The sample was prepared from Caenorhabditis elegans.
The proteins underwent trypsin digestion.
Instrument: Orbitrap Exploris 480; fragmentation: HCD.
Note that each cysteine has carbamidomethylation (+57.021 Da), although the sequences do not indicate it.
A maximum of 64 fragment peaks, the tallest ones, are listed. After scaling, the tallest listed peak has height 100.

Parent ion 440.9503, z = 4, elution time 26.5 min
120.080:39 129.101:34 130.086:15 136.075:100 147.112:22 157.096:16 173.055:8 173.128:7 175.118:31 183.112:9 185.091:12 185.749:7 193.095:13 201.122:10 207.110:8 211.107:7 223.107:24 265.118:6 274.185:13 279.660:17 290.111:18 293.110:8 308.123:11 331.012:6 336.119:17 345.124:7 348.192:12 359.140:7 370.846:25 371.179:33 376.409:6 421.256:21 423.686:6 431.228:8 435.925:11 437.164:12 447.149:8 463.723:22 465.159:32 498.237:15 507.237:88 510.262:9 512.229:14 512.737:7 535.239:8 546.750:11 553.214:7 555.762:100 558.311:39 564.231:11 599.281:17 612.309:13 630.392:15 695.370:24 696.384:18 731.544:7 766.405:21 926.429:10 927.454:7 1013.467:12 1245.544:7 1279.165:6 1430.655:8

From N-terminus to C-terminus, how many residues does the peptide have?
It contains 15 residues.

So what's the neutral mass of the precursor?
1759.772 Da. Working: subtract the proton mass 1.00728 from the m/z, then multiply by 4.

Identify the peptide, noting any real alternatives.
- N[Deamidated]GYEVSPSCAHHFVR [98%]

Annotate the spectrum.
- y1, 175.12
- y2, 274.19
- y3, 421.26
- y4, 558.31
- y4²⁺, 279.66
- y5, 695.37
- y5²⁺, 348.19
- y6, 766.41
- y7, 926.43
- y7²⁺, 463.72
- y8, 1013.47
- y8²⁺, 507.24
- y9²⁺, 555.76
- y9³⁺, 370.85
- y10²⁺, 599.28
- b2, 173.06
- b3, 336.12
- b4, 465.16
- b5, 564.23
- y8-H2O²⁺, 498.24
- b4-H2O, 447.15
- a3, 308.12
- a4, 437.16
- int(SP-CO), 157.10
- int(SP), 185.09
- int(YE-CO), 265.12
- int(YE), 293.11
- int(PSC), 345.12
- int(PSCAH), 553.21
- immonium F, 120.08
- immonium Y, 136.08
- y9³⁺ 13C, 371.18

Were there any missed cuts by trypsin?
There are none.

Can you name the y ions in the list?
y1, y2, y3, y4, y5, y6, y7, y8, y9 and y10.

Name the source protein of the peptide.
Proteasome subunit beta type-2 (pbs-4, P91477), residues 72 to 86.

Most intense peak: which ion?
m/z 555.762, ion y9²⁺, the last 9 residues (PSCAHHFVR), charge 2+.